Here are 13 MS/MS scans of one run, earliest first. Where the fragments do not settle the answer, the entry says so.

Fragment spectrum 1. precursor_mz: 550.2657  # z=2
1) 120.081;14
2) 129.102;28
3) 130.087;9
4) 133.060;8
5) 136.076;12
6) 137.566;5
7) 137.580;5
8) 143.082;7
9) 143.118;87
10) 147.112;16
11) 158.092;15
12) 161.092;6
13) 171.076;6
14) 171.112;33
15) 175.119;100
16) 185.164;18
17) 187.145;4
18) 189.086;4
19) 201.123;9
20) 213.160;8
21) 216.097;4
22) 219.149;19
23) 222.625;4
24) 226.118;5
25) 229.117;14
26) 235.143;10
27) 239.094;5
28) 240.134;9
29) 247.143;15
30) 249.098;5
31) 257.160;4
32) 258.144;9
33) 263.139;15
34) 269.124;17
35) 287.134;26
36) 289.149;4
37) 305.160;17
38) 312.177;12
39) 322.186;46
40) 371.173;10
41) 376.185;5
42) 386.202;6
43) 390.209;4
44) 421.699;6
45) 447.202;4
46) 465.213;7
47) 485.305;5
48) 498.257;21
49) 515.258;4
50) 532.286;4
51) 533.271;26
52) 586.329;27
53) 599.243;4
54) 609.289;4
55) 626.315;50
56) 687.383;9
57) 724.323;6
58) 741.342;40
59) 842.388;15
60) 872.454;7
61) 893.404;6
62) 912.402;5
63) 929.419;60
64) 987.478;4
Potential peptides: {"AVSTN[Deamidated]QWHR": 0.99}
Mods: deamidation on N5 | Calculated mass: 1098.5207 Da
Assignments:
175.119 → y1 +R
312.177 → y2 +H
498.257 → y3 +W
626.315 → y4 +Q
741.342 → y5 +N[Deamidated]
371.173 → y5++
842.388 → y6 +T
421.699 → y6++
929.419 → y7 +S
465.213 → y7++
171.112 → b2 +AV
258.144 → b3 +S
158.092 → y1-NH3
609.289 → y4-NH3
240.134 → b3-H2O
143.118 → a2
161.092 → int(ST-CO)
171.076 → int(ST-H2O)
189.086 → int(ST)

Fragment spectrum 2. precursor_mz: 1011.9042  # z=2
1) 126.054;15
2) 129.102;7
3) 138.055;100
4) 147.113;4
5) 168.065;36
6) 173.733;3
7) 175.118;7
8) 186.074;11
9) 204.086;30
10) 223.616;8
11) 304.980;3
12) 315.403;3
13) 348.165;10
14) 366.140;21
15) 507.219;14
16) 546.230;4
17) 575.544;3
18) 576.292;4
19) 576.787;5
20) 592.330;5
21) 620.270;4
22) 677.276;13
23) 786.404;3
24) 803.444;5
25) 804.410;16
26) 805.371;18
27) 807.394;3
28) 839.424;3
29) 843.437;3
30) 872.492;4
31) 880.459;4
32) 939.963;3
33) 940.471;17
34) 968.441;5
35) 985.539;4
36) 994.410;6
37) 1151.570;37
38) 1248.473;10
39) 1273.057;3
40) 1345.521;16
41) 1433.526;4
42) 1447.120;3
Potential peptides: {"KGC[Carbamidomethyl]AEMPPPC[Carbamidomethyl]C[Carbamidomethyl]NPDTC[Carbamidomethyl]K isolated at M+1": 0.85}
Mods: carbamidomethylation on C3, carbamidomethylation on C10, carbamidomethylation on C11 and carbamidomethylation on C16 | Calculated mass: 2020.7933 Da
Assignments:
147.113 → y1 +K
620.270 → y5
1248.473 → y10
1345.521 → y11 +P
546.230 → b5
677.276 → b6 +M
968.441 → b9 +PPP
129.102 → y1-H2O

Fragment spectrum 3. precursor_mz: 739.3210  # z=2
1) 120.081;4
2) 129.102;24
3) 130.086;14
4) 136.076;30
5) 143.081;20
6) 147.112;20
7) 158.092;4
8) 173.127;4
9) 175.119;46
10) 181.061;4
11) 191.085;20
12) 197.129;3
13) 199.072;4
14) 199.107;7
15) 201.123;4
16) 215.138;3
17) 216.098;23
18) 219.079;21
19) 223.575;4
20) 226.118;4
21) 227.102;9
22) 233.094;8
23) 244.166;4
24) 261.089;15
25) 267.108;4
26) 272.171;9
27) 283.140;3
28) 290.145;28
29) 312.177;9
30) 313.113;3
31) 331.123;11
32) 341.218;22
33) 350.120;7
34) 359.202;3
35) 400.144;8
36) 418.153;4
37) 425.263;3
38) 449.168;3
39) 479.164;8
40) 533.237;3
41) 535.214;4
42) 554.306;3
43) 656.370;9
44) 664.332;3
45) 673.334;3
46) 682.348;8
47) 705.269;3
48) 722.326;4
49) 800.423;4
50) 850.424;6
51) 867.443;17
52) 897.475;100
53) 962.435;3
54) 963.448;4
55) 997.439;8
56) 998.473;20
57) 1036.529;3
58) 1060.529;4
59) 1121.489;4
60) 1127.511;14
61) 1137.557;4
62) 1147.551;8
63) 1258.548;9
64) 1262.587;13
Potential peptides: {"SMMEMQGQELHR isolated at M+1": 0.99}
Mods: none | Calculated mass: 1475.6319 Da
Assignments:
175.119 → y1 +R
312.177 → y2 +H
425.263 → y3 +L
554.306 → y4 +E
867.443 → y7 +QGQ
998.473 → y8 +M
1127.511 → y9 +E
1258.548 → y10 +M
219.079 → b2 +SM
350.120 → b3 +M
479.164 → b4 +E
158.092 → y1-NH3
850.424 → y7-NH3
191.085 → a2

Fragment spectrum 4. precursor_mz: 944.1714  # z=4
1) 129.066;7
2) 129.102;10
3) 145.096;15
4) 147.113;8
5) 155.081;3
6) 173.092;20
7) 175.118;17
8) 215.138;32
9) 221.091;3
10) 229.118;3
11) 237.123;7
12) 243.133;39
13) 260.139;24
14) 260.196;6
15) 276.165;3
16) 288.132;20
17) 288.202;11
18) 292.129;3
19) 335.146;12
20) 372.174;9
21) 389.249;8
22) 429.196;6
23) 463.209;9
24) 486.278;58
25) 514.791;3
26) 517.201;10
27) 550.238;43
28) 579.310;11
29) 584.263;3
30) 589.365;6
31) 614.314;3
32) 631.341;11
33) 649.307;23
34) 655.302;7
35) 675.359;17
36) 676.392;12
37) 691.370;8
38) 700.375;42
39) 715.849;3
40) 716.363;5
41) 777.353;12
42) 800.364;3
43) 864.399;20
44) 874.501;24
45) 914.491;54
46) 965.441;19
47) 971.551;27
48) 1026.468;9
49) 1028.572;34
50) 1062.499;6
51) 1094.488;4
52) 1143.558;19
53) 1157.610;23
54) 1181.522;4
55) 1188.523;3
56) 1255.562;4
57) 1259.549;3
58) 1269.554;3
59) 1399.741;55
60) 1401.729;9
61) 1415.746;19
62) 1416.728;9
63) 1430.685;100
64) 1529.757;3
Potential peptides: {"TALDNSLPSDHENLQGHSGSLSDQSSETSQVSQC[Carbamidomethyl]R isolated at M+2": 0.85}
Mods: carbamidomethylation on C34 | Calculated mass: 3770.6674 Da
Assignments:
175.118 → y1 +R
335.146 → y2 +C[Carbamidomethyl]
463.209 → y3 +Q
550.238 → y4 +S
649.307 → y5 +V
777.353 → y6 +Q
864.399 → y7 +S
965.441 → y8 +T
1094.488 → y9 +E
1181.522 → y10 +S
173.092 → b2 +TA
1188.523 → b23++
155.081 → b2-H2O
584.263 → b6-H2O
145.096 → a2

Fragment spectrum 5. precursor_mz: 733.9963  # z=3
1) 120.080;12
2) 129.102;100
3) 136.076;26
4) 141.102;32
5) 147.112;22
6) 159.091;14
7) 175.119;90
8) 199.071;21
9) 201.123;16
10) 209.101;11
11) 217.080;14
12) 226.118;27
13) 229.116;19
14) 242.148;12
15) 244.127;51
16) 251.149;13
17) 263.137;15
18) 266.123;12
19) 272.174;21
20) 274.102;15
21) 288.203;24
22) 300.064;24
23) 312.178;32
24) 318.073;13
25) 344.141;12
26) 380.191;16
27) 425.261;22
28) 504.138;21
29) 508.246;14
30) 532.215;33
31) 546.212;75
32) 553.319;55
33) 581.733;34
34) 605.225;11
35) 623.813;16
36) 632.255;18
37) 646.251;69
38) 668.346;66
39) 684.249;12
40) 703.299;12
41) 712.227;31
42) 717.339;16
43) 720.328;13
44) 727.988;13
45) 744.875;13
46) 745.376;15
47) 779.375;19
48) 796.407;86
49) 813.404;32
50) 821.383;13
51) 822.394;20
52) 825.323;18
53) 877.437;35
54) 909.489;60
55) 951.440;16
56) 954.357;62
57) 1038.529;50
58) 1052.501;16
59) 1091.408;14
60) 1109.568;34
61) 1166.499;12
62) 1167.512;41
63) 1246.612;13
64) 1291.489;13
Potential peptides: {"C[Pyro-carbamidomethyl]SSEGAHLEHAELQDQLHR": 0.70}
Assignments:
175.119 → y1 +R
312.178 → y2 +H
425.261 → y3 +L
553.319 → y4 +Q
668.346 → y5 +D
796.407 → y6 +Q
909.489 → y7 +L
1038.529 → y8 +E
1109.568 → y9 +A
1246.612 → y10 +H
623.813 → y10++
744.875 → y12++ +LE
813.404 → y13++ +H
877.437 → y15++ +GA
318.073 → b3 +C[Pyro-carbamidomethyl]SS
504.138 → b5 +EG
712.227 → b7 +AH
825.323 → b8 +L
954.357 → b9 +E
1091.408 → b10 +H
546.212 → b10++
581.733 → b11++ +A
1291.489 → b12 +E
646.251 → b12++
779.375 → y6-NH3
300.064 → b3-H2O
727.988 → precursor-H2O+++
199.071 → int(SE-H2O)
209.101 → int(AH)
217.080 → int(SE)
242.148 → int(LQ)
251.149 → int(HL)
266.123 → int(GAH)
274.102 → int(SEG)
380.191 → int(HLE)
745.376 → y12++ isotope

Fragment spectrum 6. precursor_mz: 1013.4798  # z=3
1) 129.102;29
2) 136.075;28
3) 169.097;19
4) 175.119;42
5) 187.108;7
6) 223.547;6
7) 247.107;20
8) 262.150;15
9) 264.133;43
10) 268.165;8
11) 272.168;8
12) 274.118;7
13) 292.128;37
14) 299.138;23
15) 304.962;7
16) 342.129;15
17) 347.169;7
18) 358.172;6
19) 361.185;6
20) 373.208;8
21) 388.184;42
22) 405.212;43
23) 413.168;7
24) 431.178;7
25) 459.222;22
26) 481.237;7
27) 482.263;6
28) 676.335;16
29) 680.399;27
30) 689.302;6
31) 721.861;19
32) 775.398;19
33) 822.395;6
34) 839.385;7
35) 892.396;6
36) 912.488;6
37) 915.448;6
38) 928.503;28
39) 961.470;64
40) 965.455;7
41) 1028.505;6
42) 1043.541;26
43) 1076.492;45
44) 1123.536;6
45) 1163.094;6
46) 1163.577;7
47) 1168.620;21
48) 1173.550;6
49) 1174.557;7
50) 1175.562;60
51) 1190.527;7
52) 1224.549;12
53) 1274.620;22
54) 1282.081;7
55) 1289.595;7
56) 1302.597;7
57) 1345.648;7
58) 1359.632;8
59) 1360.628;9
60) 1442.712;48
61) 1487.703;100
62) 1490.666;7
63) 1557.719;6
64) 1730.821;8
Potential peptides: {"QYLASQEDSSVVSSNPAVVN[Deamidated]GEVGGSKGDR isolated at M+1": 0.90}
Mods: deamidation on N20 | Calculated mass: 3036.4272 Da
Assignments:
175.119 → y1 +R
347.169 → y3 +GD
676.335 → y7
775.398 → y8 +V
961.470 → y10 +GE
481.237 → y10++
1076.492 → y11 +N[Deamidated]
1175.562 → y12 +V
1274.620 → y13 +V
1345.648 → y14 +A
1442.712 → y15 +P
721.861 → y15++
822.395 → y17++ +SN
1730.821 → y18 +S
915.448 → y19++ +V
292.128 → b2 +QY
405.212 → b3 +L
274.118 → b2-H2O
388.184 → b3-NH3
459.222 → b4-NH3
1190.527 → b11-H2O
1289.595 → b12-H2O
264.133 → a2
169.097 → int(PA)
187.108 → int(SV)
268.165 → int(PAV)
373.208 → int(SSVV)
136.075 → imm. Y

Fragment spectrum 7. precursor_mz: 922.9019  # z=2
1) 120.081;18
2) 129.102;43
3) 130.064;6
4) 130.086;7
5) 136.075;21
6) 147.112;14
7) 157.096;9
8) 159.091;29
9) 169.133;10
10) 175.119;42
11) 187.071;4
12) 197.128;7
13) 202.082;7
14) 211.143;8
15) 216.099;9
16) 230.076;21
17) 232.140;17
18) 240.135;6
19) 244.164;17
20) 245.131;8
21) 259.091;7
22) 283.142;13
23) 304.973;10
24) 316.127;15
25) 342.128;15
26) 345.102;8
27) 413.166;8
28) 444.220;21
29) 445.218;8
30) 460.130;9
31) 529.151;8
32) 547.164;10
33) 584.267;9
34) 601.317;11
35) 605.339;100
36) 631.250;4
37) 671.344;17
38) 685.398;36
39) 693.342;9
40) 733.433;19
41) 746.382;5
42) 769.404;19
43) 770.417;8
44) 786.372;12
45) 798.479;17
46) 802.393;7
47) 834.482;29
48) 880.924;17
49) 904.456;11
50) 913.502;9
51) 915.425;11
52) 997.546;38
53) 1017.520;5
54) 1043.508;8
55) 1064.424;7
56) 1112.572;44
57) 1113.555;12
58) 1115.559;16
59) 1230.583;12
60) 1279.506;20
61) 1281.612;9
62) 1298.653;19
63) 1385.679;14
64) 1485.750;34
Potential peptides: {"NDN[Deamidated]DSWDYTKPYLGR": 0.90, "N[Deamidated]DNDSWDYTKPYLGR": 0.05}
Positional isomers that this scan does not fully resolve.
Mods: deamidation on N3 | Calculated mass: 1843.8013 Da
Assignments, assuming the first:
175.119 → y1 +R
232.140 → y2 +G
605.339 → y5 +PYL
733.433 → y6 +K
834.482 → y7 +T
997.546 → y8 +Y
1112.572 → y9 +D
1298.653 → y10 +W
1385.679 → y11 +S
693.342 → y11++
230.076 → b2 +ND
345.102 → b3 +N[Deamidated]
460.130 → b4 +D
547.164 → b5 +S
1281.612 → y10-NH3
529.151 → b5-H2O
202.082 → a2
136.075 → imm. Y
159.091 → imm. W

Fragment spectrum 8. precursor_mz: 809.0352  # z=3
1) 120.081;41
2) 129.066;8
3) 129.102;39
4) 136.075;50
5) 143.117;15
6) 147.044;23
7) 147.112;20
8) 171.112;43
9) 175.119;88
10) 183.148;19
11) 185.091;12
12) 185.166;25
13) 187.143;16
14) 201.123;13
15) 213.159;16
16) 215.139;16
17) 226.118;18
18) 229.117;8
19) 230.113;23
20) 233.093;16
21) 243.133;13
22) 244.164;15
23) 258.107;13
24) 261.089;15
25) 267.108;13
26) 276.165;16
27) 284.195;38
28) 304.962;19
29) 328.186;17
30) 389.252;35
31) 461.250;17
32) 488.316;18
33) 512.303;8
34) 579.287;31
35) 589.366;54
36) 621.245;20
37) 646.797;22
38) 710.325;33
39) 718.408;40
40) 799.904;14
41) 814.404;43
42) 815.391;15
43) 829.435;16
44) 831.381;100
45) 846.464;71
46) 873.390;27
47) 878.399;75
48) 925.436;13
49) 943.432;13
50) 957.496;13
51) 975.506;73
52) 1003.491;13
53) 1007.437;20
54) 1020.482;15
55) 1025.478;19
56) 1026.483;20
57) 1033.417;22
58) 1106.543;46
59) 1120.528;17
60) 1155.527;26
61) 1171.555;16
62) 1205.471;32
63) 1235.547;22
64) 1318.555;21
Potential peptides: {"IEQHAMYC[Carbamidomethyl]N[Deamidated]GLMEQETVLTR isolated at M+1": 0.90}
Mods: carbamidomethylation on C8 and deamidation on N9 | Calculated mass: 2423.0920 Da
Assignments:
175.119 → y1 +R
276.165 → y2 +T
389.252 → y3 +L
488.316 → y4 +V
589.366 → y5 +T
718.408 → y6 +E
846.464 → y7 +Q
975.506 → y8 +E
1106.543 → y9 +M
243.133 → b2 +IE
579.287 → b5 +QHA
710.325 → b6 +M
873.390 → b7 +Y
1033.417 → b8 +C[Carbamidomethyl]
1205.471 → b10 +N[Deamidated]G
1318.555 → b11 +L
829.435 → y7-NH3
957.496 → y8-H2O
215.139 → a2
143.117 → int(GL-CO)
171.112 → int(GL)
185.166 → int(VL-CO)
201.123 → int(TV)
213.159 → int(VL)
230.113 → int(EQ-CO)
233.093 → int(ME-CO)
258.107 → int(EQ)
261.089 → int(ME)
136.075 → imm. Y

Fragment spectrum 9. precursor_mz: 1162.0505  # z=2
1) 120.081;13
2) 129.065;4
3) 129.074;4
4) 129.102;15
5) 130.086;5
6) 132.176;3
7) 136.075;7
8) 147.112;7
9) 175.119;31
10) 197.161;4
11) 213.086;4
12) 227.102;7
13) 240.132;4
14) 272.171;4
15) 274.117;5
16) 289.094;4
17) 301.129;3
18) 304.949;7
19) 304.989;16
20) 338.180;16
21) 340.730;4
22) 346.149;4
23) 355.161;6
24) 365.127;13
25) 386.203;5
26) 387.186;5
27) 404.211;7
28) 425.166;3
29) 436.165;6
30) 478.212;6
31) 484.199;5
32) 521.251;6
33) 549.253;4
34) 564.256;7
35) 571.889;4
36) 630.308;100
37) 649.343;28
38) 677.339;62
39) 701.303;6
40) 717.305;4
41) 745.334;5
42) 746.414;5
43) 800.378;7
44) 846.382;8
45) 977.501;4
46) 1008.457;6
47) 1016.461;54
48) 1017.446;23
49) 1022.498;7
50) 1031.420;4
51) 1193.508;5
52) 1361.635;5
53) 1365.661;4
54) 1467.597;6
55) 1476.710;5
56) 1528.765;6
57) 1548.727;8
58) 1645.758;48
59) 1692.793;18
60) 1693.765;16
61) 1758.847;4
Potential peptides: {"KAGC[Carbamidomethyl]FLPPDDYLVTDPEQEK isolated at M+1": 0.90}
Mods: carbamidomethylation on C4 | Calculated mass: 2321.0886 Da
Assignments:
147.112 → y1 +K
404.211 → y3 +QE
630.308 → y5 +PE
745.334 → y6 +D
846.382 → y7 +T
1548.727 → y13
1645.758 → y14 +P
1758.847 → y15 +L
564.256 → b5
677.339 → b6 +L
1476.710 → b13
1692.793 → b15 +TD
129.102 → y1-H2O
130.086 → y1-NH3
386.203 → y3-H2O
387.186 → y3-NH3
240.132 → b3-NH3
649.343 → a6
129.065 → int(AG)
213.086 → int(PD)
227.102 → int(PE)
289.094 → int(AGC[Carbamidomethyl])
355.161 → int(PEQ)
365.127 → int(GC[Carbamidomethyl]F)
425.166 → int(PPDD)
436.165 → int(AGC[Carbamidomethyl]F)
478.212 → int(GC[Carbamidomethyl]FL)
484.199 → int(PEQE)
120.081 → imm. F
136.075 → imm. Y

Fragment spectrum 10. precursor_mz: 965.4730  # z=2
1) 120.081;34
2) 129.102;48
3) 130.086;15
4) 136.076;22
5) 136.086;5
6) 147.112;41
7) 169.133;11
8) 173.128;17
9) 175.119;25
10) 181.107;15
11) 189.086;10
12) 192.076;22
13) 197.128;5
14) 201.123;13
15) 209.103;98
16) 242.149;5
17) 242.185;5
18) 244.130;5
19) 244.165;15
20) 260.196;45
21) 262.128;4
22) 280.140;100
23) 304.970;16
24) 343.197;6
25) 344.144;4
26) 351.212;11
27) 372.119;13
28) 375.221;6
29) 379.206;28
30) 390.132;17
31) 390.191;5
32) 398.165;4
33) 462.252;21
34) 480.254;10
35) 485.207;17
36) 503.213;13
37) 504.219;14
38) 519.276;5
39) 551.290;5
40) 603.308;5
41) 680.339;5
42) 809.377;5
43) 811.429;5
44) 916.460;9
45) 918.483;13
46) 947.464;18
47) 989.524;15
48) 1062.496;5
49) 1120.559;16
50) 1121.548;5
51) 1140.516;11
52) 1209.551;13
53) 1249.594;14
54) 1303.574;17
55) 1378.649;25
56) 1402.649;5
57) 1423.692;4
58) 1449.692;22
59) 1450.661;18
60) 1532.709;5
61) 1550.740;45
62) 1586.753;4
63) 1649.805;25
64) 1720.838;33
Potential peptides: {"AHAVTAEEMATLTGELER isolated at M+1": 0.99}
Mods: none | Calculated mass: 1927.9309 Da
Assignments:
175.119 → y1 +R
603.308 → y5
918.483 → y8 +TLT
989.524 → y9 +A
1120.559 → y10 +M
1249.594 → y11 +E
1378.649 → y12 +E
1449.692 → y13 +A
1550.740 → y14 +T
1649.805 → y15 +V
1720.838 → y16 +A
209.103 → b2 +AH
280.140 → b3 +A
379.206 → b4 +V
480.254 → b5 +T
551.290 → b6 +A
680.339 → b7 +E
809.377 → b8 +E
1532.709 → y14-H2O
262.128 → b3-H2O
462.252 → b5-H2O
181.107 → a2
351.212 → a4
173.128 → int(VT-CO)
201.123 → int(VT)
343.197 → int(AVTA)
372.119 → int(EEM-H2O)
390.132 → int(EEM)

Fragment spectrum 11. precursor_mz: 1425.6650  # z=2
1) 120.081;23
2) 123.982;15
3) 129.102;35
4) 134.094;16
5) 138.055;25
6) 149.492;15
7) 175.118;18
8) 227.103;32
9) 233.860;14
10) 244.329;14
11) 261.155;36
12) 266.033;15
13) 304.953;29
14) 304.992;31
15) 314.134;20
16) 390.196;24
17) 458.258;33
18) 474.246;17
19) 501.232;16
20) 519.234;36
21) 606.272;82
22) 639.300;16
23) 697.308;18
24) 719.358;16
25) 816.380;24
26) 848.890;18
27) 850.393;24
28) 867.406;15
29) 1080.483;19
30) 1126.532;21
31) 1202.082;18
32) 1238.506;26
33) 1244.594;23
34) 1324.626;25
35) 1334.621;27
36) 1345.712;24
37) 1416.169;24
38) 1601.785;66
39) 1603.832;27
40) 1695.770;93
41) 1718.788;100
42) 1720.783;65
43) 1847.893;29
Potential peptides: {"SNPESSLTWKPQEQGVTEMISEEGGK isolated at M+2": 0.90}
Mods: none | Calculated mass: 2847.3233 Da
Assignments:
261.155 → y3 +GGK
390.196 → y4 +E
519.234 → y5 +E
606.272 → y6 +S
719.358 → y7 +I
850.393 → y8 +M
1080.483 → y10 +TE
1718.788 → y16
816.380 → b8
129.102 → y1-H2O
501.232 → y5-H2O
1202.082 → y22-H2O++
697.308 → b7-H2O
1416.169 → precursor-NH3++
314.134 → int(PES)

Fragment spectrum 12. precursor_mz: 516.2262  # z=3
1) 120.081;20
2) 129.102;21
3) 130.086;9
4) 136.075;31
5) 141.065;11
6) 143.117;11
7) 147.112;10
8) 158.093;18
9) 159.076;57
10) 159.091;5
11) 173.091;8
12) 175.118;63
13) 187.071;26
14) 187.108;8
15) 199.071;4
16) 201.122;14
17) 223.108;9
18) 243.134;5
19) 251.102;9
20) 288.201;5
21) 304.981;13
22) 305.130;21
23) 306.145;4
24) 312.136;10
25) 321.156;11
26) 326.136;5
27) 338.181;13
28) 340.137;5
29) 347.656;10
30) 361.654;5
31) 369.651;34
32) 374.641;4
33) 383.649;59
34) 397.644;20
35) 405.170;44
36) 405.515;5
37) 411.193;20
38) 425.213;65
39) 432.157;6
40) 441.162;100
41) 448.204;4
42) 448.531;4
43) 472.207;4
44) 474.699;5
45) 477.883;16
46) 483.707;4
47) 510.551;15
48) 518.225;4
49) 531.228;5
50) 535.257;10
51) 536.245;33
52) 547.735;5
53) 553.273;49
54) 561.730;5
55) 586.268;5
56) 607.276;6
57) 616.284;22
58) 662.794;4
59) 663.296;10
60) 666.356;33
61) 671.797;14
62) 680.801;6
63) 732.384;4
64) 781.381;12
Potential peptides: {"DAEGILEDLQSYR, carrying a calcium ion in place of two protons (+37.947 Da) at an undetermined site": 0.90}
Assignments:
175.118 → y1 +R
338.181 → y2 +Y
425.213 → y3 +S
553.273 → y4 +Q
666.356 → y5 +L
781.381 → y6 +D
531.228 → y8++ +LE[Cation:Ca]
616.284 → y10++ +GI
411.193 → y10+++
680.801 → y11++ +E
477.883 → y12+++ +A
187.071 → b2 +DA
158.093 → y1-NH3
321.156 → y2-NH3
535.257 → y4-H2O
536.245 → y4-NH3
607.276 → y10-H2O++
671.797 → y11-H2O++
159.076 → a2
510.551 → precursor-NH3+++
223.108 → int(SY-CO)
251.102 → int(SY)
136.075 → imm. Y

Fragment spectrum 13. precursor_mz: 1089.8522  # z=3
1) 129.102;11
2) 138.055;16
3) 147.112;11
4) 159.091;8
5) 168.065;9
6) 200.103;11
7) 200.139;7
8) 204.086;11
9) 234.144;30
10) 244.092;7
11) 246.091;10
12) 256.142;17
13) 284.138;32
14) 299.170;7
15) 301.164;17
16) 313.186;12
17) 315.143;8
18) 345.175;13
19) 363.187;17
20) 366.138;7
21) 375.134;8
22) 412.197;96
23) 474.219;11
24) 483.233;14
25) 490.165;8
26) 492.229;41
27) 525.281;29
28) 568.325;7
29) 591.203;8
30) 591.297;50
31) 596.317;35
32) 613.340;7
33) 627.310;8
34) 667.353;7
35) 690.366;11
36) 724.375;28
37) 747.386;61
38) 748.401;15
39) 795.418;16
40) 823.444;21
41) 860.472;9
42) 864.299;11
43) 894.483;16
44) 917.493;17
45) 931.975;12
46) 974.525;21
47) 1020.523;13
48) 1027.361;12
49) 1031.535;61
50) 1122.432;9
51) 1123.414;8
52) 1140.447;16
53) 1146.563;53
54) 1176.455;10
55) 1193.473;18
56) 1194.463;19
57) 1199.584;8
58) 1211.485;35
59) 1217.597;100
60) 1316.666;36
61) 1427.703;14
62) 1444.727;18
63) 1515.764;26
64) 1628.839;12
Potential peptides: {"MNEDTGTDYLAPW[Oxidation]QLAQVADGGGIGVVEESK isolated at M+1": 0.60, "MNEDTGTDYLAP[Oxidation]WQLAQVADGGGIGVVEESK isolated at M+1": 0.25}
Positional isomers that this scan does not fully resolve.
Assignments, assuming the first:
147.112 → y1 +K
234.144 → y2 +S
363.187 → y3 +E
492.229 → y4 +E
591.297 → y5 +V
690.366 → y6 +V
747.386 → y7 +G
860.472 → y8 +I
917.493 → y9 +G
1031.535 → y11 +GG
1146.563 → y12 +D
1217.597 → y13 +A
1316.666 → y14 +V
1444.727 → y15 +Q
1515.764 → y16 +A
1628.839 → y17 +L
246.091 → b2 +MN
375.134 → b3 +E
591.203 → b5 +DT
864.299 → b8 +GTD
1027.361 → b9 +Y
1140.447 → b10 +L
1211.485 → b11 +A
129.102 → y1-H2O
345.175 → y3-H2O
474.219 → y4-H2O
1199.584 → y13-H2O
1427.703 → y15-NH3
1122.432 → b10-H2O
1123.414 → b10-NH3
1193.473 → b11-H2O
1194.463 → b11-NH3
200.103 → int(AQ)
244.092 → int(NE)
299.170 → int(AQV)
313.186 → int(QLA)
159.091 → imm. W

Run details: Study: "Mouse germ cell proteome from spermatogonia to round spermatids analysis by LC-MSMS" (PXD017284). This sample is of Mus musculus origin. Proteomic profiling of mouse male germ cells isolated at nine sub-stages of spermatogenesis, from spermatogonia through meiosis to round spermatids. Each sample's peptides were split into five high-pH fractions and each fraction was analysed three times. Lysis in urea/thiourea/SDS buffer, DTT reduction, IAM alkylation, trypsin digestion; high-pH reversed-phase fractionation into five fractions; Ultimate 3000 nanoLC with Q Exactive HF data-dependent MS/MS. Digestion protease: trypsin. Acquisition: HCD on Q Exactive HF.